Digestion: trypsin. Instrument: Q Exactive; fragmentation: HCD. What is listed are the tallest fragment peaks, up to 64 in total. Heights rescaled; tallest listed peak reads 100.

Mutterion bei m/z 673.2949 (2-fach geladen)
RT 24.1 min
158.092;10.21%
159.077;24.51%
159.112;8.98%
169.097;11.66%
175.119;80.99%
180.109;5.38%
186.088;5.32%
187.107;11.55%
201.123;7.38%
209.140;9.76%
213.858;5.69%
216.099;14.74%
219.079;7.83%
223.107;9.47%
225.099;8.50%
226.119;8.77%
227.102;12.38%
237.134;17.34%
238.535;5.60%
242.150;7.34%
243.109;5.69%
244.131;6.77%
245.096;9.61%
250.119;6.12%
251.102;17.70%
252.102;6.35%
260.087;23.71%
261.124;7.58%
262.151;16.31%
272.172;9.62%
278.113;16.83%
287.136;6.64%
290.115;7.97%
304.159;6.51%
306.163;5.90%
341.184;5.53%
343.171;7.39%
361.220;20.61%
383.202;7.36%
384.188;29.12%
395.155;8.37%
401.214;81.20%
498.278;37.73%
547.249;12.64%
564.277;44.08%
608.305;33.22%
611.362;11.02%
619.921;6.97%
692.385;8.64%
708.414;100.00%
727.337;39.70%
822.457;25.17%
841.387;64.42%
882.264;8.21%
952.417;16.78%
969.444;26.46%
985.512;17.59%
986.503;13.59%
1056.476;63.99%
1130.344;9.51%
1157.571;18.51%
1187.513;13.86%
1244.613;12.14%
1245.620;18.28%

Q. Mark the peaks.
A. 175.119 [y1], 304.159 [y2], 401.214 [y3], 564.277 [y4], 727.337 [y5], 841.387 [y6], 969.444 [y7], 1056.476 [y8], 1187.513 [y9], 159.077 [b2], 290.115 [b3], 158.092 [y1-NH3], 287.136 [y2-NH3], 383.202 [y3-H2O], 384.188 [y3-NH3], 547.249 [y4-NH3], 952.417 [y7-NH3], 216.099 [SQ internal], 219.079 [MS internal], 227.102 [PE internal], 243.109 [QN internal], 250.119 [NY-CO internal], 261.124 [YP internal], 278.113 [NY internal]

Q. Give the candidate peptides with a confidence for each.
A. SAMSQNYYPER (near certain)

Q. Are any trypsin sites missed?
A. There are none.

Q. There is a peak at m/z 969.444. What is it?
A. The annotation at m/z 969.444 is y7, which stands for the last 7 residues (QNYYPER), charge 1+.

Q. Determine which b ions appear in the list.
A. b2 and b3.